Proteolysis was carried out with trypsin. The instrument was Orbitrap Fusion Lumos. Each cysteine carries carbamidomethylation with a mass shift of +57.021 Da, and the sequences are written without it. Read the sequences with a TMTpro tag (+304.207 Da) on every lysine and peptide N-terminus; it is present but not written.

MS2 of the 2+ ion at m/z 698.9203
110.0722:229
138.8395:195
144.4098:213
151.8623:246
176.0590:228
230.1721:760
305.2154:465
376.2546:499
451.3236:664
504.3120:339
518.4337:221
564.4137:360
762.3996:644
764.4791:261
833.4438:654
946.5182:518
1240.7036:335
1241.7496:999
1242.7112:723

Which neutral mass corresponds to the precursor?
1395.826 Da, which is the difference m/z − 1.00728 multiplied by 2.

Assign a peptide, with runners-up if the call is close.
AQEEALK
How sure: 85%
Runners-up: AQEEAIK [15%]
The sequence fits with Ile and with Leu.

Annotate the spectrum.
y1+ at 451.32; b5+ at 833.44; b4+ at 762.40; b6+ at 946.52; b1+ at 376.25; tag ion at 305.22; y2+ at 564.41; b2+ at 504.31; y4+ at 764.48

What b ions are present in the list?
b1, b2, b4, b5 and b6.